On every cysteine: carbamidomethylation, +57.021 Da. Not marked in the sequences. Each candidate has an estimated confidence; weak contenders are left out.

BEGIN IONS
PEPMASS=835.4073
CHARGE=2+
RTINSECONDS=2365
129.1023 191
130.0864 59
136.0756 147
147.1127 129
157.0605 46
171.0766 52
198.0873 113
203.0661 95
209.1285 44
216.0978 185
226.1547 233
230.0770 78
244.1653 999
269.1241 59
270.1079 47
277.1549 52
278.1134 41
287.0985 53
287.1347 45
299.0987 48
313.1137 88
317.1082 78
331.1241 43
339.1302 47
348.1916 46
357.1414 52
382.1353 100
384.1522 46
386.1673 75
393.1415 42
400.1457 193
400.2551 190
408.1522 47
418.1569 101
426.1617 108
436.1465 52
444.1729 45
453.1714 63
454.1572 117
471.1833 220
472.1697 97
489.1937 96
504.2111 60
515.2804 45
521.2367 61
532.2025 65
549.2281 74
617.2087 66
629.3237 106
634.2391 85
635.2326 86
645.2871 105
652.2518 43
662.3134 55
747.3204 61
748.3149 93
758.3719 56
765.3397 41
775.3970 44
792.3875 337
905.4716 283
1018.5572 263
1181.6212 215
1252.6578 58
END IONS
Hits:
1. SN[Deamidated]NTAYLIYNDGVPK [fairly high]
Modifications: deamidation on N2 | Molecular formula: C74H112N18O26 | Theoretical neutral mass: 1668.7995 Da | Error: +0.3 ppm | Intensity explained: 77% | Bonds covered: 12 of 14 | From protein: Deoxyribonuclease-2-beta (DNASE2B, Q8WZ79) | Protein positions: 102-116 | Taxon: Homo sapiens | Precursor neutral mass: 1668.800 Da | Order not fixed by the main ion series: S1-N2, G12-V13
Marked peaks:
129.1023 → y1-H2O
130.0864 → y1-NH3
136.0756 → imm(Y)
147.1127 → y1
198.0873 → NT-H2O internal
203.0661 → b2
216.0978 → NT internal
226.1547 → y2-H2O
230.0770 → N[Deamidated]N internal
244.1653 → y2
269.1241 → NTA-H2O internal
277.1549 → YL internal
278.1134 → YN internal
287.0985 → NDG internal
287.1347 → NTA internal
299.0987 → b3-H2O
313.1137 → N[Deamidated]NT-H2O internal
317.1082 → b3
331.1241 → N[Deamidated]NT internal
348.1916 → AYL internal
386.1673 → NDGV internal
393.1415 → YND internal
400.1457 → b4-H2O
400.2551 → y4
418.1569 → b4
471.1833 → b5-H2O
472.1697 → b5-NH3
489.1937 → b5
515.2804 → y5
629.3237 → y6
635.2326 → b6-NH3
652.2518 → b6
748.3149 → b7-NH3
765.3397 → b7
792.3875 → y7
905.4716 → y8
1018.5572 → y9
1181.6212 → y10
1252.6578 → y11

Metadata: The analysed material came from Homo sapiens. The proteins underwent trypsin digestion. Fragmented using HCD.